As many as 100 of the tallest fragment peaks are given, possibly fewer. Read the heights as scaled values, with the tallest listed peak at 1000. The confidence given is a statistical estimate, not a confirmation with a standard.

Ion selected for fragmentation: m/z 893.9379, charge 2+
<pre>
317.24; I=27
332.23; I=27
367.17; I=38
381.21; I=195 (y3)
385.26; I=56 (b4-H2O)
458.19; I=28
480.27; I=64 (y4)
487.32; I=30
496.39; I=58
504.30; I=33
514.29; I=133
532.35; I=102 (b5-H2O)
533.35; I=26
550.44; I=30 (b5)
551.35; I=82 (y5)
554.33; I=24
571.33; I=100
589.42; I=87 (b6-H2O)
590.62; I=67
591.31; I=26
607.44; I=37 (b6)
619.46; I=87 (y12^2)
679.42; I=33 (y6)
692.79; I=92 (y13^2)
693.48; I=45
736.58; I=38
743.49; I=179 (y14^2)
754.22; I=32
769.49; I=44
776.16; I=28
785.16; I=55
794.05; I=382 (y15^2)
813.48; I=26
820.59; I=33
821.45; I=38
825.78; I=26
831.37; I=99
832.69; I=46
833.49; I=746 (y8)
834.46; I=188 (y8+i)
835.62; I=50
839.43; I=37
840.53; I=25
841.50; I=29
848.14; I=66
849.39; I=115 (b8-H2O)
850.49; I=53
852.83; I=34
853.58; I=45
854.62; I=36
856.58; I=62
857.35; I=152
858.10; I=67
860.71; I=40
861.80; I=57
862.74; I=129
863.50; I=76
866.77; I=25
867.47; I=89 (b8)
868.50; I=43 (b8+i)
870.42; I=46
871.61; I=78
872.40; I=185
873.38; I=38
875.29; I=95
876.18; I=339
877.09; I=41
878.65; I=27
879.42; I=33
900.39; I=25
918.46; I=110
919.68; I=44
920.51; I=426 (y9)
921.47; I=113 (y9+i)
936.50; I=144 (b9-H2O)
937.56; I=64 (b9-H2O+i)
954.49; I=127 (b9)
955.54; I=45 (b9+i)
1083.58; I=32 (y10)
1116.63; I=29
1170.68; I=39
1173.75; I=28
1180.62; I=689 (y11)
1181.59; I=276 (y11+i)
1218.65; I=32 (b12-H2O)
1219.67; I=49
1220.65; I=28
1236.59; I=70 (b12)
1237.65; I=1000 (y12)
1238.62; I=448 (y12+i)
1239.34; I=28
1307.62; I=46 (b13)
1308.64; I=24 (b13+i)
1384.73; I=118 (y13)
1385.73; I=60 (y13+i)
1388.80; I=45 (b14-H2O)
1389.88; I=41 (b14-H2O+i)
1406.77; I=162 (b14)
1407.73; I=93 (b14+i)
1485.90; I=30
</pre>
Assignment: SITTFGPYSPGQAVSM(ox)K 0.99
Chemical formula: C79H123N19O26S; Precursor error: +0.3 ppm; Cleavages seen: 12 of 16; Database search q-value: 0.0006; Taxon: Mycobacterium tuberculosis; Measured neutral mass: 1785.861 Da

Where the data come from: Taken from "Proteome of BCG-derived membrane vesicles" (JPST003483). Sample from Mycobacterium tuberculosis variant bovis BCG. Experimental condition: strain: BCG; material: membrane vesicles; extract: SDS-PAGE in-gel tryptic digest. Peptides were produced with trypsin as the protease. The mass spectrometer used for acquisition was LTQ Orbitrap Velos Pro. Low-resolution MS/MS; allow 0.5 m/z on fragment masses.